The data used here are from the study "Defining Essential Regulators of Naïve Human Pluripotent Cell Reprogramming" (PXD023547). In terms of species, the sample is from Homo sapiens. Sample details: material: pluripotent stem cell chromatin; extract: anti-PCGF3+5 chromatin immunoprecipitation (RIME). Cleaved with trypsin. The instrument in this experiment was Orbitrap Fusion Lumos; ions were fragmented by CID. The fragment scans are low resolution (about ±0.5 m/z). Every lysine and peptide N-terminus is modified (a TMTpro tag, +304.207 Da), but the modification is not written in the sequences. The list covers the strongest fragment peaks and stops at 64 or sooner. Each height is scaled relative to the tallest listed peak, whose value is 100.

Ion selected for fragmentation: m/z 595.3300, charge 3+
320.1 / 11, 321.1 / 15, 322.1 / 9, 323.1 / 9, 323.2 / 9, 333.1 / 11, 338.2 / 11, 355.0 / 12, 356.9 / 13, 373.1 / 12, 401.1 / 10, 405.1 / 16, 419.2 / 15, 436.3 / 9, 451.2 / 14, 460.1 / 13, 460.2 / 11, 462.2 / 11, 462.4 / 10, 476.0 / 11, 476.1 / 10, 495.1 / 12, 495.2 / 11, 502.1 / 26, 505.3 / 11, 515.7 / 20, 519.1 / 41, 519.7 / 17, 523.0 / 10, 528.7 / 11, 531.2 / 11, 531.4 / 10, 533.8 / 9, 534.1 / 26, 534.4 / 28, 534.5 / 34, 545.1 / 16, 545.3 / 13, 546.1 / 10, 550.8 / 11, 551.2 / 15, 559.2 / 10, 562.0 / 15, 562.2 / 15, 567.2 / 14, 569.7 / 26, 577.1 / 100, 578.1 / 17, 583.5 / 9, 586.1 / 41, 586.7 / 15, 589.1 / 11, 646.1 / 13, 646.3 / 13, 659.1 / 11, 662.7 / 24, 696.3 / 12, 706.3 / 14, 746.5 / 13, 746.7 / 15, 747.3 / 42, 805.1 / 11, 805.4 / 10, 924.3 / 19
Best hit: VYEIDITDASVVR (90%)
Modified residues: only the fixed ones
Elemental formula: C73[13C]7H131N17[15N]2O26
Calculated mass: 1782.9688 Da
Error: -0.4 ppm
Matched intensity: 22%
Bonds covered: 9 of 12
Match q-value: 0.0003
Protein: WD repeat-containing protein 70 (WDR70, Q9NW82)
Observed mass: 1782.968 Da
Residues the ladder does not order: V1-Y2, I4-D5
Peak annotations: 747.3 is y7+, 519.1 is b6++, 569.7 is b7++, 924.3 is b5+, 567.2 is b2+, 706.3 is b10++, 646.3 is y6+, 460.1 is y4+, 373.1 is y3+, 696.3 is b3+, 531.2 is y5+, 805.4 is b12++